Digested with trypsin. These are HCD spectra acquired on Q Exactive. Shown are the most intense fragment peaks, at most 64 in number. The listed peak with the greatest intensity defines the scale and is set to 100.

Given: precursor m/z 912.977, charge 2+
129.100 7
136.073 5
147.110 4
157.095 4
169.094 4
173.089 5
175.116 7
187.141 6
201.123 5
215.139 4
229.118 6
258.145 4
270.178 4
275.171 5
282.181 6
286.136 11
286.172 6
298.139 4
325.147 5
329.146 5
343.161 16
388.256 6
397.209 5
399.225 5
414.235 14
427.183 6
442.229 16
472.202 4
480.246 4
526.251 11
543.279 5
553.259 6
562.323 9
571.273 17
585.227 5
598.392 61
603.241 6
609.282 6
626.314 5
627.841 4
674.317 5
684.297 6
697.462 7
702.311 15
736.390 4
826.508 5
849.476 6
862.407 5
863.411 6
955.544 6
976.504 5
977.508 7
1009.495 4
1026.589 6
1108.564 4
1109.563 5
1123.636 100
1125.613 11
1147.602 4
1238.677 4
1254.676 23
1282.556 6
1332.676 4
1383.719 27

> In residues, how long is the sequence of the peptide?
The peptide has 17 residues.

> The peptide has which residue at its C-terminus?
Residue: lysine (K).

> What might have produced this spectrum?
1) GDLGVEMPAEEVPLLQK [0.99]

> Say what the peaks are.
m/z 129.100: y1-H2O
m/z 147.110: y1
m/z 157.095: internal GV
m/z 169.094: internal PA
m/z 201.123: internal DL-CO
m/z 229.118: internal DL
m/z 258.145: a3
m/z 270.178: internal LGV
m/z 275.171: y2
m/z 286.136: b3
m/z 298.139: internal PAE
m/z 325.147: b4-H2O
m/z 343.161: b4
m/z 388.256: y3
m/z 399.225: internal LGVE
m/z 414.235: a5
m/z 427.183: internal PAEE
m/z 442.229: b5
m/z 526.251: internal PAEEV
m/z 543.279: a6
m/z 553.259: b6-H2O
m/z 562.323: y10^2+
m/z 571.273: b6
m/z 598.392: y5
m/z 627.841: y11^2+
m/z 674.317: a7
m/z 684.297: b7-H2O
m/z 697.462: y6
m/z 702.311: b7
m/z 826.508: y7
m/z 955.544: y8
m/z 1026.589: y9
m/z 1123.636: y10
m/z 1254.676: y11
m/z 1383.719: y12

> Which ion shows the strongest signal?
At m/z 1123.636 the ion is y10, which denotes the last 10 residues (PAEEVPLLQK), charge 1+.

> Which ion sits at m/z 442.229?
The peak at m/z 442.229 is b5: the first 5 residues (GDLGV), charge 1+.